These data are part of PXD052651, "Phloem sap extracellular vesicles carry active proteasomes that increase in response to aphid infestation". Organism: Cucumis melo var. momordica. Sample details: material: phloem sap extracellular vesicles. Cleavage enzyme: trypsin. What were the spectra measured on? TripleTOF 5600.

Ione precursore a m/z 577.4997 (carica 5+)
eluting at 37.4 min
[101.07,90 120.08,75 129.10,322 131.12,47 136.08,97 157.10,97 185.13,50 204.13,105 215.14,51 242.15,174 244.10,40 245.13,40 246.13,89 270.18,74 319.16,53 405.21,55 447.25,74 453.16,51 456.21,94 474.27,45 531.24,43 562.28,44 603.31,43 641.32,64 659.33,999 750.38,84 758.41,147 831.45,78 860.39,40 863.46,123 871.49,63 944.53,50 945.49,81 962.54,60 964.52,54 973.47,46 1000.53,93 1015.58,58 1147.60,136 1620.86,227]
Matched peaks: 204.13 y_2 +GK, 319.16 y_3 +D, 447.25 y_4 +K, 562.28 y_5 +D, 659.33 y_6 +P, 758.41 y_7 +V, 871.49 y_8 +I, 1000.53 y_9 +E, 1147.60 y_10 +F, 1620.86 y_14, 157.10 b_2 +GV, 270.18 b_3 +L, 641.32 y_6-H2O, 129.10 a_2, 185.13 int(AL), 215.14 int(LT), 242.15 int(LQ), 245.13 int(PF), 405.21 int(LQY), 453.16 int(YSSD), 456.21 int(PDKD), 101.07 imm(Q), 120.08 imm(F), 136.08 imm(Y)
Potential peptides: {"GVLQYSSDQALTPFTKFEIVPDKDGK": "90%"}
Theoretical neutral mass: 2882.4702 Da | Precursor error: -2.8 ppm | Matched intensity: 77% | Bond coverage: 12 of 25 | Stretches of unproven order: G1-V2, Q4-T12, P13-K16, G25-K26